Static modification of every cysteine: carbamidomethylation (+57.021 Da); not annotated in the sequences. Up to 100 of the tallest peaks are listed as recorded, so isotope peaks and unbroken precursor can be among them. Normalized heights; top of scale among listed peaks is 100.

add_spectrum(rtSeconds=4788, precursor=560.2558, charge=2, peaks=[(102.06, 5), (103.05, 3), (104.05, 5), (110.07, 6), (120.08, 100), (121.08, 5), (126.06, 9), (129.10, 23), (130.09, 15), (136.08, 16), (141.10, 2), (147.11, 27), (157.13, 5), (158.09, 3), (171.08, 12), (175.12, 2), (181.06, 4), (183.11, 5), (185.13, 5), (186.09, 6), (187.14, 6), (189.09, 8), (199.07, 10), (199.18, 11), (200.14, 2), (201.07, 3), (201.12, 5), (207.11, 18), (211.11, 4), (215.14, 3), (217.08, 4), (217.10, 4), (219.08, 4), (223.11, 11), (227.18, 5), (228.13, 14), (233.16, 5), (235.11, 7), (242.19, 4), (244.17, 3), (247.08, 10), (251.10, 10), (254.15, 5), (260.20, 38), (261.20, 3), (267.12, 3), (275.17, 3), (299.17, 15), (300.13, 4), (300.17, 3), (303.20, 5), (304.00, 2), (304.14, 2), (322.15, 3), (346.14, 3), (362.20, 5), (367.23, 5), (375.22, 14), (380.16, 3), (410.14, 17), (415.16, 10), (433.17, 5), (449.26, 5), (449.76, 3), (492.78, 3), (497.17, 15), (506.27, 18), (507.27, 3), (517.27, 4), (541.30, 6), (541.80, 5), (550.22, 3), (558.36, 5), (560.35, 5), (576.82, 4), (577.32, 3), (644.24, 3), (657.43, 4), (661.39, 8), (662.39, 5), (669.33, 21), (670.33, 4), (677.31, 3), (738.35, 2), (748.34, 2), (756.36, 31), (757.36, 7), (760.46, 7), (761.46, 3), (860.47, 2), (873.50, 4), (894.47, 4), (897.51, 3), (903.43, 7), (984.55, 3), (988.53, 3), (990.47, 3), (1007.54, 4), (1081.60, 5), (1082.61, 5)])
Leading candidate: ESFSYMDIK
Confidence: high, 99%
Mods: none
Elemental formula: C50H74N10O17S
Calculated mass: 1118.4954 Da
Share of listed intensity explained: 61%
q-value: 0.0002
Order not fixed by the main ion series: E1-S2
Interpreted peaks: 147.11 -> y1; 260.20 -> y2; 375.22 -> y3; 506.27 -> y4; 669.33 -> y5; 756.36 -> y6; 903.43 -> y7; 217.08 -> b2; 129.10 -> y1-H2O; 130.09 -> y1-NH3; 242.19 -> y2-H2O; 738.35 -> y6-H2O; 199.07 -> b2-H2O; 346.14 -> b3-H2O; 433.17 -> b4-H2O; 102.06 -> a1; 189.09 -> a2; 207.11 -> int(SF-CO); 217.10 -> int(SF-H2O); 219.08 -> int(MD-CO); 223.11 -> int(SY-CO); 235.11 -> int(SF); 247.08 -> int(MD); 251.10 -> int(SY); 410.14 -> int(YMD); 497.17 -> int(SYMD); 104.05 -> Imm-M; 120.08 -> Imm-F; 136.08 -> Imm-Y; 121.08 -> Imm-F iso1; 261.20 -> y2 iso1; 507.27 -> y4 iso1; 670.33 -> y5 iso1; 757.36 -> y6 iso1
Probable second peptide in the scan: INALIAPSHVSVISGAK (3+, m/z 559.66): 228.13 -> b2; 275.17 -> y3; 299.17 -> b3; 362.20 -> y4; 661.39 -> y7; 760.46 -> y8; 897.51 -> y9; 984.55 -> y10; 1081.60 -> y11

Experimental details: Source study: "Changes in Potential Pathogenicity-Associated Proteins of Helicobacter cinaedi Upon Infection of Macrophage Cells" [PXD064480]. The specimen is from Helicobacter cinaedi CCUG 18818 = ATCC BAA-847. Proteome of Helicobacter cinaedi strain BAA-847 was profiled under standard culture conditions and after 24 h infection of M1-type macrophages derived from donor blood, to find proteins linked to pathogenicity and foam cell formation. The sample: strain: ATCC BAA-847. Peptides were produced with trypsin as the protease. Measured on Q Exactive HF.